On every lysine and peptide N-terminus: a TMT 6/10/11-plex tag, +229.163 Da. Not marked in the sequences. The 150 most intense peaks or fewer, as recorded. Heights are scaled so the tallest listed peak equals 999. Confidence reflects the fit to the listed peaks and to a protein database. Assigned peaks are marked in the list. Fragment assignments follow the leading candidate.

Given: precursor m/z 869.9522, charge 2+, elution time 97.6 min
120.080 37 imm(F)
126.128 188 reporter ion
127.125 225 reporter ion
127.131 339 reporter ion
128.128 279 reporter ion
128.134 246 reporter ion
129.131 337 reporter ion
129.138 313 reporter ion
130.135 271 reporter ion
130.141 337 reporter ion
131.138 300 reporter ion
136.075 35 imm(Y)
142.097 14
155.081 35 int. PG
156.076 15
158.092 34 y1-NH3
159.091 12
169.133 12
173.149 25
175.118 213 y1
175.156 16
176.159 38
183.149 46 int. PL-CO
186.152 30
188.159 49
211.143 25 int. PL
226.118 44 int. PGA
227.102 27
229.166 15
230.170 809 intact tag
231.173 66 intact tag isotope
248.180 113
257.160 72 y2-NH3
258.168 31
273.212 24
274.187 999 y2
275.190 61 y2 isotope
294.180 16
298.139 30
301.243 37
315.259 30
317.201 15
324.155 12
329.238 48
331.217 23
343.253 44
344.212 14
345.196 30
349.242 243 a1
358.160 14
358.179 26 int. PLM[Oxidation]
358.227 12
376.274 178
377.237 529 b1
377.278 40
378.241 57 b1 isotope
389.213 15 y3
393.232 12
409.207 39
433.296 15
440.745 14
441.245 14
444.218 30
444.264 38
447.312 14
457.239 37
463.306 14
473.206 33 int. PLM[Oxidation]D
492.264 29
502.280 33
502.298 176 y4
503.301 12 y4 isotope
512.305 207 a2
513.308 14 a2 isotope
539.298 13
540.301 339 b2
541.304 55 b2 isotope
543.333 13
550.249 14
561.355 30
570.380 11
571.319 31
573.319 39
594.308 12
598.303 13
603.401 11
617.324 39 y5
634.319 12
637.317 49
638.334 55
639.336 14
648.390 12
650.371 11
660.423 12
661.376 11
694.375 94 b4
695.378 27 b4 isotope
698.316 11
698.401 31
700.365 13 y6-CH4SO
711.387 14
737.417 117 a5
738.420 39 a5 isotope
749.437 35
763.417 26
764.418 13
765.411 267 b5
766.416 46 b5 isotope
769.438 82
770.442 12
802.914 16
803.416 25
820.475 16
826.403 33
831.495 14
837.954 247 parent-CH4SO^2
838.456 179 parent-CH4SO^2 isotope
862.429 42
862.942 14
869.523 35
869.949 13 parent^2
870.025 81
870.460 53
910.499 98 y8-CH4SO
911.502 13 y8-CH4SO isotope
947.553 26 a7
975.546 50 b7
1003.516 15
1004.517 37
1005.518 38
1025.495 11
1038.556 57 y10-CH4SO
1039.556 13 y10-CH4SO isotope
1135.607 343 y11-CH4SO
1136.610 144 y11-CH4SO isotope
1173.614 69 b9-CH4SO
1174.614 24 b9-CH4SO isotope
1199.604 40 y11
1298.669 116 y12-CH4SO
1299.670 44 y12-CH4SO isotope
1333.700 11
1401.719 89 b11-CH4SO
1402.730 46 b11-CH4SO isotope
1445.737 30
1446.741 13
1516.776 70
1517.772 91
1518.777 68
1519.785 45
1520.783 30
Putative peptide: FYPGAPLM[Oxidation]DIDVR
Probability: 99%
Other candidates: none close
Modified residues: oxidation on M8
Theoretical neutral mass: 1737.8963 Da
Mass error: -3.7 ppm
Explained intensity: 78%
Bond coverage: 10 of 12
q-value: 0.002
Protein: GH12395p (CG17837, Q95SN8)
Residues whose order the peaks leave open: P3-G4, P6-L7

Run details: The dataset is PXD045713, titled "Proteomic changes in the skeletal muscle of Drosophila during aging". Organism: Drosophila melanogaster. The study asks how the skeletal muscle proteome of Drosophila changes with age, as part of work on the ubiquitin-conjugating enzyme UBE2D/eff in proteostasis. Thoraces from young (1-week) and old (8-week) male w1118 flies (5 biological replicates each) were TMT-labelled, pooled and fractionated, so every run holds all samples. Recorded for this sample: run type: fraction series; strain: w1118; material: thorax (skeletal muscle), male; mixed conditions: age 1 week and 8 weeks; fraction: 3. The digesting enzyme was trypsin. Instrument used: Orbitrap Fusion. Fragmentation used: HCD.